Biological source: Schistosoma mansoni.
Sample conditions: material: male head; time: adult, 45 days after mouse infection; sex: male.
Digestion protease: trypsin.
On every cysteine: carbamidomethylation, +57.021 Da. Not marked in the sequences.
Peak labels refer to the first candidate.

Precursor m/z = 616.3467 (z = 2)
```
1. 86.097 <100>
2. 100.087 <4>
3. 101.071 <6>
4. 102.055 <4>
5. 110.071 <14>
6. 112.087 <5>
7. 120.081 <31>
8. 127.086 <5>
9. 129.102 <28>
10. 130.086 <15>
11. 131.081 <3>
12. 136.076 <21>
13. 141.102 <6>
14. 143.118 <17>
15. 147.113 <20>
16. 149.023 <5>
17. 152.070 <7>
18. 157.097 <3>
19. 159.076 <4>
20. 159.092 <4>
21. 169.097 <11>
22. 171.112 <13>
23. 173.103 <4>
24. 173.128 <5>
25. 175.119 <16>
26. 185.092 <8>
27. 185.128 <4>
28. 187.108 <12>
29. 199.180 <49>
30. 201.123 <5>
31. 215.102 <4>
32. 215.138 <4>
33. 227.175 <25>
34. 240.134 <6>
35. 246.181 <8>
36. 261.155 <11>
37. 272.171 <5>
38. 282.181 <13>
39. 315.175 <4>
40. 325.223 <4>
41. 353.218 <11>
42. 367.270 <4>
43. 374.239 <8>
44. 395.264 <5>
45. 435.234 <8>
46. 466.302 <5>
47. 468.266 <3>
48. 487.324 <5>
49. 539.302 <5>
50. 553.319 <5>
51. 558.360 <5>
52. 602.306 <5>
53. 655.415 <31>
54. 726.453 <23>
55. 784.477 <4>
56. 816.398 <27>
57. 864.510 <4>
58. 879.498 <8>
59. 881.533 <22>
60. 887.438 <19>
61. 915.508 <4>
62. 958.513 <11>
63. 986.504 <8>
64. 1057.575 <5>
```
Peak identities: 147.113 -> y1 +K, 246.181 -> y2 +V, 602.306 -> b6, 816.398 -> b8 +VD, 887.438 -> b9 +A, 986.504 -> b10 +V, 129.102 -> y1-H2O, 130.086 -> y1-NH3, 1057.575 -> y11-H2O, 958.513 -> a10, 112.087 -> imm. R-NH3
Matches:
1. RGVMSAVDAVVK, good, 90%
Elemental formula: C52H94N16O16S; Monoisotopic mass: 1230.6754 Da; Share of listed intensity explained: 20%; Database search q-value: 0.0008; Measured neutral mass: 1230.679 Da; Order not fixed by the main ion series: R1-A6, V7-D8